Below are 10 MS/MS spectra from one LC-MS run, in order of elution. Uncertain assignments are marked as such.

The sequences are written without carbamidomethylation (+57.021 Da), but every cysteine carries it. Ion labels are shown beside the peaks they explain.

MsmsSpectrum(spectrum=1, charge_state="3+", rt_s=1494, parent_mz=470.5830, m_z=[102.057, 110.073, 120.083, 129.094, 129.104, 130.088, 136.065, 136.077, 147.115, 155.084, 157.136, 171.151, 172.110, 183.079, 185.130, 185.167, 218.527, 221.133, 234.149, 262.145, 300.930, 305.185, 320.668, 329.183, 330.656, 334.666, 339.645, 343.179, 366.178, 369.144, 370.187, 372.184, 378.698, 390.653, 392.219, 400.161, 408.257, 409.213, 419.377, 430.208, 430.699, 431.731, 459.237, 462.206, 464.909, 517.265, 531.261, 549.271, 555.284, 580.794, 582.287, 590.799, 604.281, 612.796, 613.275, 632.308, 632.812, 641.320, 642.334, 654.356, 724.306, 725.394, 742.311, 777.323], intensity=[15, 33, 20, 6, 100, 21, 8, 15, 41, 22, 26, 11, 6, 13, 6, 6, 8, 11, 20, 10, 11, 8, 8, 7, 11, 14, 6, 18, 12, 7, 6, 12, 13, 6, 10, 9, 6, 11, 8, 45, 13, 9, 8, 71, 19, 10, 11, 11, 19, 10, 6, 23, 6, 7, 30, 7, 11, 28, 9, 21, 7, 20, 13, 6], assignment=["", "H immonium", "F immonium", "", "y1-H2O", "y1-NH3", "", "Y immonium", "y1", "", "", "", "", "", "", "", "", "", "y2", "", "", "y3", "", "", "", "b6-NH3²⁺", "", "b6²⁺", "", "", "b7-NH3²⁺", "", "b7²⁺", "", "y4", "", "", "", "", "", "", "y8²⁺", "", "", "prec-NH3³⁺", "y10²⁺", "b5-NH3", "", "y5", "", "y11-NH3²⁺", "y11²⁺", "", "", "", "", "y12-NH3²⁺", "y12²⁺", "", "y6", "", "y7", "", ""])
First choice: KTFGNHAVYSASK
Posterior probability: 0.99
Modified residues: none
Explained intensity: 50%
Protein's organism: Carnobacterium divergens

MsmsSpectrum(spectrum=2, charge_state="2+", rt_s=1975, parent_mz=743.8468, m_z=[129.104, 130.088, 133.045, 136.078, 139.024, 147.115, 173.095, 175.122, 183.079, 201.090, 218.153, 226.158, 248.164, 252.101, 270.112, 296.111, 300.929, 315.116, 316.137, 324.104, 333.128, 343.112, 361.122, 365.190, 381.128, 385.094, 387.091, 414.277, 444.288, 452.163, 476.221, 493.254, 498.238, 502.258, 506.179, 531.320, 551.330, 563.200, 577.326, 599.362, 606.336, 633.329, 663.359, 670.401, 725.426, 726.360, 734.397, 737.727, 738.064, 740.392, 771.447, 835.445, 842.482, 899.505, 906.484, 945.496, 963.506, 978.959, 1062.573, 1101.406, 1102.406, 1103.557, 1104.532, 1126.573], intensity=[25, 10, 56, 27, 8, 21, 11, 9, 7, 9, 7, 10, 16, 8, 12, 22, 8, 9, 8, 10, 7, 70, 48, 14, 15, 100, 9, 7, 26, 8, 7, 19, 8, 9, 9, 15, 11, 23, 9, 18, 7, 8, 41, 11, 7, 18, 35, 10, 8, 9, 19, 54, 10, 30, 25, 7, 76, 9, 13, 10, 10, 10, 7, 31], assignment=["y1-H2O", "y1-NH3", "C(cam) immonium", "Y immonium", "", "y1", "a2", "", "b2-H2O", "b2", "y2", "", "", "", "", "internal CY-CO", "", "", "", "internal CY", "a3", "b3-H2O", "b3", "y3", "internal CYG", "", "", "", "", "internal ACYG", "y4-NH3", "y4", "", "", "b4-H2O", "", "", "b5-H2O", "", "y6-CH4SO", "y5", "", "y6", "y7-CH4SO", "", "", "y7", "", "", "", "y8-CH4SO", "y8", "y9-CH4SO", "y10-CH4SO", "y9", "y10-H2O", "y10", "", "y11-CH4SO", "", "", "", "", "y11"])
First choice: EACYGATAGIQM[+15.9949]AK
Posterior probability: 0.99
Modified residues: oxidation on M12
Explained intensity: 67%

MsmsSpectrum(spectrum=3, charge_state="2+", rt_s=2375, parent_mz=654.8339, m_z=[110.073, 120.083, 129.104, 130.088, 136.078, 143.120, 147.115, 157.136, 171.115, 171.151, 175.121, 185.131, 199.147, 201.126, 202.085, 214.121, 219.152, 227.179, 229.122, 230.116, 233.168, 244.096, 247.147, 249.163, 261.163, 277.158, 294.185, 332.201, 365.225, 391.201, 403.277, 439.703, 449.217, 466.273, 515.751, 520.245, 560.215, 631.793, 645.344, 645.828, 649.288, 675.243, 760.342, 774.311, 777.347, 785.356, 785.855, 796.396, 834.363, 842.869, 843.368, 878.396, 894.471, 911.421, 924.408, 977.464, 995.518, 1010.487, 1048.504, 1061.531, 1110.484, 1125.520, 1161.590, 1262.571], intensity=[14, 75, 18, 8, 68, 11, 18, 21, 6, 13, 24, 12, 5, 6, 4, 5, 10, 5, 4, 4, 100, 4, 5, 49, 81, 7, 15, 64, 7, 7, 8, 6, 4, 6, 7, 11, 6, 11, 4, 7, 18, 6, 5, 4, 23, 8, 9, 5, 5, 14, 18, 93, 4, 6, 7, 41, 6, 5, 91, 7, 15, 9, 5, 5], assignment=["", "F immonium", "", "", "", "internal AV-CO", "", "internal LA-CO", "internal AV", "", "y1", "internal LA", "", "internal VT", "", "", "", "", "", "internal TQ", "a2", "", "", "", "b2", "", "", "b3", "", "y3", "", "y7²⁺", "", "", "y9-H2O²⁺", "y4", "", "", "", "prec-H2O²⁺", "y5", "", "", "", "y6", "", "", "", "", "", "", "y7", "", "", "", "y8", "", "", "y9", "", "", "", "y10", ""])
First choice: FLAVTQEETDR
Posterior probability: 0.99
Modified residues: none
Explained intensity: 62%

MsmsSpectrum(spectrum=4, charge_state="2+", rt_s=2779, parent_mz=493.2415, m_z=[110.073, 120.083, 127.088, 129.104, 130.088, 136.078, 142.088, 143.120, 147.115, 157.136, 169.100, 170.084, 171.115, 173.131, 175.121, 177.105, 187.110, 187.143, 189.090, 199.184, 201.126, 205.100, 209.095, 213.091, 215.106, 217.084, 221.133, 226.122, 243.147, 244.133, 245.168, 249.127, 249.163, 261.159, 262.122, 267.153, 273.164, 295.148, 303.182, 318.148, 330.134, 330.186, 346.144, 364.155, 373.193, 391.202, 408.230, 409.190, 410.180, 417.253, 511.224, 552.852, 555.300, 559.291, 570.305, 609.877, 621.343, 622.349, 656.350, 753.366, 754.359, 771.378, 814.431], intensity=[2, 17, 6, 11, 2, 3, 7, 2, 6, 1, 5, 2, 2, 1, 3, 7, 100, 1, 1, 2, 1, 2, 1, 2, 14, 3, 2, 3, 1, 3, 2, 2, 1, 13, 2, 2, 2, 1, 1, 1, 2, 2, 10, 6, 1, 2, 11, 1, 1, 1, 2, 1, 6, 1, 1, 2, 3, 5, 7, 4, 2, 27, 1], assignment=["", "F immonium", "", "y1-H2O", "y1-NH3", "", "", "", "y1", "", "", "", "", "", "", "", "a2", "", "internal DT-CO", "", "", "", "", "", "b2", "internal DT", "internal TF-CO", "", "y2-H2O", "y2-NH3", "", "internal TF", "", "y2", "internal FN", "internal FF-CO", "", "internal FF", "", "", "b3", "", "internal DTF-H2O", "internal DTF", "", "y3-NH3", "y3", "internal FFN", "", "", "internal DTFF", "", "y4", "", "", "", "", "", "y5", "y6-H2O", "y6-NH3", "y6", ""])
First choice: DVDTFFNK
Posterior probability: 0.99
Modified residues: none
Explained intensity: 77%
Protein's organism: Carnobacterium divergens

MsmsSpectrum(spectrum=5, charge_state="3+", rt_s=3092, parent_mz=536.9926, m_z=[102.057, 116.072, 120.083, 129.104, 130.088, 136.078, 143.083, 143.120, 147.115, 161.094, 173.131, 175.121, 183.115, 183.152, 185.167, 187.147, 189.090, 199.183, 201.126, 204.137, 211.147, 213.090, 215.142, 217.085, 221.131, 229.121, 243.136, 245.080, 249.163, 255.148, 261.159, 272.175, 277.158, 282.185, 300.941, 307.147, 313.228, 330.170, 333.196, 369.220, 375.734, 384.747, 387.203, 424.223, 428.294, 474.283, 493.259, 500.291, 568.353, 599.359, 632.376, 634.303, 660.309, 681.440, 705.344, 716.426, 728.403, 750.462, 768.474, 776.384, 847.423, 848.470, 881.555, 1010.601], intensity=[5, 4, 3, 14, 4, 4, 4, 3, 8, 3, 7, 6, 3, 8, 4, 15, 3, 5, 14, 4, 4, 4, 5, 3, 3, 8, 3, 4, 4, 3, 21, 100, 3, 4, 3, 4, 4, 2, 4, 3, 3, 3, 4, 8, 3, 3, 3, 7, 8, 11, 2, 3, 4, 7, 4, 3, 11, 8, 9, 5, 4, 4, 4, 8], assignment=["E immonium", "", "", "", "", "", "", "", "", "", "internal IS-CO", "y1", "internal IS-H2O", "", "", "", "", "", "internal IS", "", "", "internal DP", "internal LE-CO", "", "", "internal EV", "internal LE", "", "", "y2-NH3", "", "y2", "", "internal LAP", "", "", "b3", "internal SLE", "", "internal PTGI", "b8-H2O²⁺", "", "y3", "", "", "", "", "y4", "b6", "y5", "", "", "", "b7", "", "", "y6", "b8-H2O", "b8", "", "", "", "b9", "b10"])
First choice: KLAPTGISLEVIDPR
Posterior probability: 0.90
Modified residues: none
Explained intensity: 57%
Protein's organism: Carnobacterium divergens

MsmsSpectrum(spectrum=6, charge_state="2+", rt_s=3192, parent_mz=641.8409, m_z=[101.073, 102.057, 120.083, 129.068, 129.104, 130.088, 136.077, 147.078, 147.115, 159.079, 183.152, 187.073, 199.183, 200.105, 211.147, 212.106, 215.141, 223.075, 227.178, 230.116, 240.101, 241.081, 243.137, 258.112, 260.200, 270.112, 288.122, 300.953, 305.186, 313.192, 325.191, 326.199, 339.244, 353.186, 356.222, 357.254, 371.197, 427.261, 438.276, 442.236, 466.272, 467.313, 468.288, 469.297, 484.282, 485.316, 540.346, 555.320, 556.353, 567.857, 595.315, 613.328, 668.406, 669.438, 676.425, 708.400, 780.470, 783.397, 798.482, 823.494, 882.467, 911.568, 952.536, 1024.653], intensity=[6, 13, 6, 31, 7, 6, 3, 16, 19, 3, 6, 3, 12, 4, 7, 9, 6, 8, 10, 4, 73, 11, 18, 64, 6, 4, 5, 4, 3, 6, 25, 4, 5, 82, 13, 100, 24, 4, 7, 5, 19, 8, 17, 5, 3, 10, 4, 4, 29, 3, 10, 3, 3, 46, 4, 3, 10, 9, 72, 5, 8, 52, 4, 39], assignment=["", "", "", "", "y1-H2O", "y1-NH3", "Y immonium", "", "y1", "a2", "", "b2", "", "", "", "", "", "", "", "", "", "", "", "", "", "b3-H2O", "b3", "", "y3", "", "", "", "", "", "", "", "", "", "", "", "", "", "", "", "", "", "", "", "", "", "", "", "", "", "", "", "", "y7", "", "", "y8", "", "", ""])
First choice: DATLVSYLDGTK
Posterior probability: 0.90
Modified residues: none
Explained intensity: 7%
Apparently also in the isolation window: EQLLELAQPLK, 2+, precursor 641.39. Ions: 258.112 (b2), 260.200 (y2), 357.254 (y3), 371.197 (b3), 484.282 (b4), 485.316 (y4), 556.353 (y5), 613.328 (b5), 669.438 (y6), 798.482 (y7), 911.568 (y8), 1024.653 (y9)

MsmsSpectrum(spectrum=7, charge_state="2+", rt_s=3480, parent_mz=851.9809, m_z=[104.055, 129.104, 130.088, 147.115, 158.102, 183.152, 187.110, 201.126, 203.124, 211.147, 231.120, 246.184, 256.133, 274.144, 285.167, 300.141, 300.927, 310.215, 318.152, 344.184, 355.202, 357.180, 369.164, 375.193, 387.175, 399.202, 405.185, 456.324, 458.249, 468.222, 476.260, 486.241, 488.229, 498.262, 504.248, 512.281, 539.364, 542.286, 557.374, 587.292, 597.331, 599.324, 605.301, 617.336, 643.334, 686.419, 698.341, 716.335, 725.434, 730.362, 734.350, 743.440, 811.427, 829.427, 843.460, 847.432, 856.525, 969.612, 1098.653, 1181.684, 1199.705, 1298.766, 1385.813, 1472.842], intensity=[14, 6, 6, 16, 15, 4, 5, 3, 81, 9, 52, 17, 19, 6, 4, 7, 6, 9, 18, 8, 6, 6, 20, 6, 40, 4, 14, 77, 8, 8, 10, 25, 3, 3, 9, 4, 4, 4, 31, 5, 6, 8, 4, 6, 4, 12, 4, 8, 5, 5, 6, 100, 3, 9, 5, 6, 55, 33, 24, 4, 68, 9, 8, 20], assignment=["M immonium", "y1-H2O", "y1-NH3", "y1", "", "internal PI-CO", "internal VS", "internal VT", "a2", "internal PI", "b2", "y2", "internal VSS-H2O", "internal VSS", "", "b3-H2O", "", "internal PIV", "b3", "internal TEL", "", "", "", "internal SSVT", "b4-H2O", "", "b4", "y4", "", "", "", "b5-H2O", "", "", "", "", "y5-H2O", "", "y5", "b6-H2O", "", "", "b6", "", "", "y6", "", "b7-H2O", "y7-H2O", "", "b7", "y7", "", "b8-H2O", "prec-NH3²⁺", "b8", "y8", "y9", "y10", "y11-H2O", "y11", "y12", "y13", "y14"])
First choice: MVSSVTELIGETPIVK
Posterior probability: 0.99
Modified residues: none
Explained intensity: 85%
Protein's organism: Carnobacterium divergens

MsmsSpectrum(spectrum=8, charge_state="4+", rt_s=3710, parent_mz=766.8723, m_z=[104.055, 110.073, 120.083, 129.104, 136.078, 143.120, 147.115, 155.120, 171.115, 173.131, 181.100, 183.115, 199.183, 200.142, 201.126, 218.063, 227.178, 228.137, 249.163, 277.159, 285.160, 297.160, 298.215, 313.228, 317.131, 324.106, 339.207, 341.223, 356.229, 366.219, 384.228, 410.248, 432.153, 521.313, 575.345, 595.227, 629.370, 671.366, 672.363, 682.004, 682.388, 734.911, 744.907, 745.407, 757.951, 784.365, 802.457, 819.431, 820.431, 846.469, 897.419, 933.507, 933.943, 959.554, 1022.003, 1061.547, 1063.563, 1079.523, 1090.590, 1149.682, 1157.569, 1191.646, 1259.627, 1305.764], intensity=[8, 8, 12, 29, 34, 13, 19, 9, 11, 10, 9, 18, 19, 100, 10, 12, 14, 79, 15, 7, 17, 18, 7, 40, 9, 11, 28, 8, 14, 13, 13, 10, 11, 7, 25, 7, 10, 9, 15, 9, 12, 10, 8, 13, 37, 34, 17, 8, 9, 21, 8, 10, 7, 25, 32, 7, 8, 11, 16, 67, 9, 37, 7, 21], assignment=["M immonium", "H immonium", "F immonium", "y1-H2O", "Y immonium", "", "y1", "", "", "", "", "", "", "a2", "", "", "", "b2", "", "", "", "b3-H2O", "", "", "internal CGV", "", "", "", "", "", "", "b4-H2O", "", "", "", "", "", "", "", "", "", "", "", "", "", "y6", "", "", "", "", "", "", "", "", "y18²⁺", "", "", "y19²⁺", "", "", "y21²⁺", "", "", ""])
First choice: NISLYCGVDPTGDSMHIGHLIPFMMMK
Posterior probability: 0.60

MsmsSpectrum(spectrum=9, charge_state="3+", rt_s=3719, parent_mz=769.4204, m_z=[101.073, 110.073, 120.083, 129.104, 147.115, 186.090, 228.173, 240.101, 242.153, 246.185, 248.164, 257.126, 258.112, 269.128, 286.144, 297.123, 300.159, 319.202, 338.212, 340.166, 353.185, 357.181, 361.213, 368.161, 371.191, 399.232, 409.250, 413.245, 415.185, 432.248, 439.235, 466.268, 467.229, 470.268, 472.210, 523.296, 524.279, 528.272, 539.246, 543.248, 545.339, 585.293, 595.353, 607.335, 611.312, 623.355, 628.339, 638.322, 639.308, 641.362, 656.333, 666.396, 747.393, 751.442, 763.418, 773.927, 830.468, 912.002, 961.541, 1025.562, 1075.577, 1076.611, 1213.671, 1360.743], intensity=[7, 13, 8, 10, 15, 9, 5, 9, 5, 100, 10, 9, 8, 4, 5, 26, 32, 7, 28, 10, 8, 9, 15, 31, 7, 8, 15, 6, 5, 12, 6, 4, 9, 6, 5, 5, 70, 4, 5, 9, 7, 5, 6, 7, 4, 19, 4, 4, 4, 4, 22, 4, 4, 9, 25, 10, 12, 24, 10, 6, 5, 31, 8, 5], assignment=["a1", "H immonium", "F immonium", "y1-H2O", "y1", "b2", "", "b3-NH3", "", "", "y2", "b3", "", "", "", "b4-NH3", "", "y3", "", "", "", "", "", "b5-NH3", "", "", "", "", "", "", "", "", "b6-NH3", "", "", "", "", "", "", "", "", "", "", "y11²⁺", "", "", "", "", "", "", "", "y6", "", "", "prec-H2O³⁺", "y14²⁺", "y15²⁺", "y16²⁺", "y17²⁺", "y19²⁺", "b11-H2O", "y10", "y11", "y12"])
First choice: QGAGAVYLSVFHPDVVSFLATK
Posterior probability: 0.99
Modified residues: none
Explained intensity: 39%

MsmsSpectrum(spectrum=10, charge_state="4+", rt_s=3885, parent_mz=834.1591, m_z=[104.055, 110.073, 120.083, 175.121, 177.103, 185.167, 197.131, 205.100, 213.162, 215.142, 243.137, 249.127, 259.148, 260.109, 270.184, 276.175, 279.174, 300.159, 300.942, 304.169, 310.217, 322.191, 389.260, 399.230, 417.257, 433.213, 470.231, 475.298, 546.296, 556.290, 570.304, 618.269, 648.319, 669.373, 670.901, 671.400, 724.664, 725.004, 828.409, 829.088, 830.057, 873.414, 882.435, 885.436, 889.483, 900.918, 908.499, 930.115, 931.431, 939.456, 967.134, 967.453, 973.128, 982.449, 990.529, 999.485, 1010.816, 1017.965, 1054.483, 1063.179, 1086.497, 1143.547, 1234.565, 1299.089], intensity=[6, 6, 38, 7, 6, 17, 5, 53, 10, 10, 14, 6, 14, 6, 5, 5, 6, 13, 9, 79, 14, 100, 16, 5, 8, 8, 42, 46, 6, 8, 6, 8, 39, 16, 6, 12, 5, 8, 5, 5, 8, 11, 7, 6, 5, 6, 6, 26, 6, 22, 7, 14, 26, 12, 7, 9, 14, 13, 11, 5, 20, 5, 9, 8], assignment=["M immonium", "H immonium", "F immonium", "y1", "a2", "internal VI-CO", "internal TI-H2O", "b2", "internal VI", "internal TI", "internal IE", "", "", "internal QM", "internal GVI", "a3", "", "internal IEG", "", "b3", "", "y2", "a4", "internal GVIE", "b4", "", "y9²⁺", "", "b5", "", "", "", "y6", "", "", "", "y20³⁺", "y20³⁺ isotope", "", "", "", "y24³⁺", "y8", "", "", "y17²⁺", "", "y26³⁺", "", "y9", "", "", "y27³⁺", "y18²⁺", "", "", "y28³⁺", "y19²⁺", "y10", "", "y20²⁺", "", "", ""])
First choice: FGVIEGLMTTIHAYTGDQMTLDGPHPGGDFR
Posterior probability: 0.99
Modified residues: none
Explained intensity: 72%
Protein's organism: Carnobacterium divergens

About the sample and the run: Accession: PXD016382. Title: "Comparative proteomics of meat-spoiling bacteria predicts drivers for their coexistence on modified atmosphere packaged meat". Five meat-spoiling bacteria (Brochothrix thermosphacta and four lactic acid bacteria of the genera Carnobacterium and Leuconostoc) were grown in a meat simulation medium under constant aeration with air, 100% N2, 30% CO2/70% O2 or 30% CO2/70% N2. The study asks how oxygen and carbon dioxide reshape each species' proteome, using label-free quantitative proteomics of exponential-phase cells from triplicate cultures. Recorded for this sample: material: bacterial cells; medium: meat simulation medium; time: exponential growth phase. The digesting enzyme was trypsin. Mass spectrometer Q Exactive HF-X, fragmentation HCD.